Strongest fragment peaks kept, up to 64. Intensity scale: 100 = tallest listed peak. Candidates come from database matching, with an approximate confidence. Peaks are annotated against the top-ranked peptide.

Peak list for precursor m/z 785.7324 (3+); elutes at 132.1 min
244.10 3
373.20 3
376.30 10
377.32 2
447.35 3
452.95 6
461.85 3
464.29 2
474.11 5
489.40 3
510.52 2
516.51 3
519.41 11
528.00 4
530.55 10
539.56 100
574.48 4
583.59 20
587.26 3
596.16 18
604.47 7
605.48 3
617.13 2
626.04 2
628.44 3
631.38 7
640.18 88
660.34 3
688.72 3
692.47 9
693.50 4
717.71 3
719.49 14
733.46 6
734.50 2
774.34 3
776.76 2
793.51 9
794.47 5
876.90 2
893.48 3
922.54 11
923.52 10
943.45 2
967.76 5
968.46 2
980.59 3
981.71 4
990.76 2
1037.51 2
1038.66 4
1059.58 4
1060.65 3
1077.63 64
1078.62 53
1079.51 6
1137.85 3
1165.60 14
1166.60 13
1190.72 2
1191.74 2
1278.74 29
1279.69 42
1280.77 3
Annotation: [(376.30, "y1 +K[+229.1629]"), (489.40, "y2 +L"), (604.47, "y3 +S[+27.9949]"), (733.46, "y4 +E"), (893.48, "y5 +C[+57.0215]"), (980.59, "y6 +S"), (1077.63, "y7 +P"), (539.56, "y7++"), (1190.72, "y8 +L"), (596.16, "y8++"), (464.29, "b2 +[+229.1629]-YA"), (692.47, "b4 +DL"), (793.51, "b5 +T"), (922.54, "b6 +E"), (1037.51, "b7 +D"), (519.41, "b7++"), (1165.60, "b8 +Q"), (583.59, "b8++"), (1278.74, "b9 +L"), (640.18, "b9++"), (1059.58, "y7-H2O"), (574.48, "b8-H2O++"), (377.32, "y1 isotope"), (605.48, "y3 isotope"), (693.50, "b4 isotope"), (734.50, "y4 isotope"), (794.47, "b5 isotope"), (1078.62, "y7 isotope")]
Match: [+229.1629]-YADLTEDQLPSC[+57.0215]ES[+27.9949]LK[+229.1629] (prob. 90%)
Modifications: a TMT 6/10/11-plex tag on the N-terminus, carbamidomethylation on C12, formylation on S14 and a TMT 6/10/11-plex tag on K16; Theoretical neutral mass: 2354.1717 Da; Precursor mass error: +1.5 ppm; Intensity explained: 72%; Backbone bonds with an ion: 13 of 15; Source protein: Phosphoglycerate mutase 1 (PGAM1, P18669); Taxon: Homo sapiens

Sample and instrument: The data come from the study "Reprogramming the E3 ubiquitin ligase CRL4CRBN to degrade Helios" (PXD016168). The biological material was derived from Homo sapiens. Sample details: run type: fraction series; strain: Jurkat; material: cells; health: T-cell acute lymphoblastic leukemia cell line; time: 4 hours; tmt channels: vehicle (DMSO) x3, ALV1 1 µM, ALV2 1 µM; fraction: 15. Proteins were digested with trypsin. Precursors were fragmented using CID; instrument: Orbitrap Fusion Lumos. The fragment scans are low resolution (about ±0.5 m/z).